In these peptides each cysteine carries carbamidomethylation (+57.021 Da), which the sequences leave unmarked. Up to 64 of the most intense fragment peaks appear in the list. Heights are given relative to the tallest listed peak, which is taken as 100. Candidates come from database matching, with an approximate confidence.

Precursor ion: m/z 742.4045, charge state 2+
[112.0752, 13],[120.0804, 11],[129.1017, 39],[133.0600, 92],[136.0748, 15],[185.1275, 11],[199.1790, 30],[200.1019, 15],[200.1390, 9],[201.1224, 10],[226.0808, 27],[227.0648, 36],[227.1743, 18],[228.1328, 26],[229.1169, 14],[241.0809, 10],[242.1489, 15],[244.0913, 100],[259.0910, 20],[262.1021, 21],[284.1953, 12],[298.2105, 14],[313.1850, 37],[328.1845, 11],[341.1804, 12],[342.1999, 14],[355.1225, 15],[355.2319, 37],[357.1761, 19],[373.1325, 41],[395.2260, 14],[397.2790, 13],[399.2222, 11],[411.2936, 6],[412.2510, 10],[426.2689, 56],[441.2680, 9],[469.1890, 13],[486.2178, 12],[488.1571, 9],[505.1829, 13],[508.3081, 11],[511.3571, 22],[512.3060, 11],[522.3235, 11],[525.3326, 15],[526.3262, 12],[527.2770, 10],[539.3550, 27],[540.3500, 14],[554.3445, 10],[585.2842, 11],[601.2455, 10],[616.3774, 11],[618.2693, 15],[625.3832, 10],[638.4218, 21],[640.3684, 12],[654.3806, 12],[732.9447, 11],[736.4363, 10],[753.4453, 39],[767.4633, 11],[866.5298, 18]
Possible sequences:
- LLQALVDILNEEN (confidence 0.99)
PTMs: none | Molecular formula: C65H110N16O23 | Calculated monoisotopic mass: 1482.7930 Da | Precursor mass error: +1.0 ppm | Matched intensity: 68% | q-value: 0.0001 | Residues the ladder does not order: N10-E11
Fragment annotation: y1 = 133.0600; int(AL) = 185.1275; a2 = 199.1790; int(QA) = 200.1019; int(LN-CO) = 200.1390; int(DI-CO) = 201.1224; b2 = 227.1743; int(LN) = 228.1328; int(DI) = 229.1169; int(EE-H2O) = 241.0809; int(LQ) = 242.1489; y2-H2O = 244.0913; int(EE) = 259.0910; y2 = 262.1021; int(ALV) = 284.1953; int(LQA) = 313.1850; int(LVD) = 328.1845; int(DIL) = 342.1999; b3 = 355.2319; int(LNE) = 357.1761; y3-H2O = 373.1325; int(ALVD) = 399.2222; int(QALV) = 412.2510; b4 = 426.2689; int(LVDI) = 441.2680; int(LNEE) = 486.2178; y4-NH3 = 488.1571; y4 = 505.1829; a5 = 511.3571; b5-NH3 = 522.3235; b5 = 539.3550; y5-NH3 = 601.2455; y5 = 618.2693; b6 = 638.4218; b7 = 753.4453; b8 = 866.5298

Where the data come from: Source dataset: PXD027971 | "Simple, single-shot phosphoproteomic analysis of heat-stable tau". Species in the dataset: Macaca mulatta and Rattus norvegicus. Conditions of this sample: material: dorsolateral prefrontal cortex; time: 15.5 years of age; age group: young; extract: heat-stable fraction, total lysate (unenriched). Enzymatic digestion was performed using trypsin. The spectra were recorded on Q Exactive.